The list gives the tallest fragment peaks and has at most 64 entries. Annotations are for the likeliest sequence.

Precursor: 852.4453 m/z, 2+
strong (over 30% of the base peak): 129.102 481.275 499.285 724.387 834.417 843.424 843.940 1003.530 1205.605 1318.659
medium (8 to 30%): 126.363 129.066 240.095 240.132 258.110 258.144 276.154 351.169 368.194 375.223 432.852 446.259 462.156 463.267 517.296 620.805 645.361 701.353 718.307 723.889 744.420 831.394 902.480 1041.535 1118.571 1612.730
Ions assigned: 276.154 = y2 | 375.223 = y3 | 446.259 = y4 | 517.296 = y5 | 645.361 = y6 | 744.420 = y7 | 902.480 = y9 | 1003.530 = y10 | 1118.571 = y11 | 1205.605 = y12 | 1318.659 = y13 | 723.889 = y14(2+) | 258.110 = b2 | 499.285 = b4 | 701.353 = b6 | 129.102 = y1-18 | 258.144 = y2-18 | 240.095 = b2-18 | 368.194 = b3-18 | 481.275 = b4-18 | 1041.535 = b10-18 | 620.805 = b12-18(2+) | 843.424 = p-18(2+) | 843.940 = p-17(2+) | 724.387 = y14(2+) isotope
Peptide call: EQKLSDTSAVQAAVEK, 0.99
Matched intensity: 84%; Species: Bacillus atrophaeus; Observed mass: 1702.876 Da; Order not fixed by the main ion series: E1-Q2, S8-A9, E15-K16

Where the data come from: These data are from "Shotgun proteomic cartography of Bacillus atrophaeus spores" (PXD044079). The sample was sourced from Bacillus atrophaeus ATCC 9372. Sample conditions: strain: ATCC 9372; material: spores; extract: SDS-PAGE single band, trypsin digest. The enzyme used for digestion was trypsin. Note that the instrument was Q Exactive HF.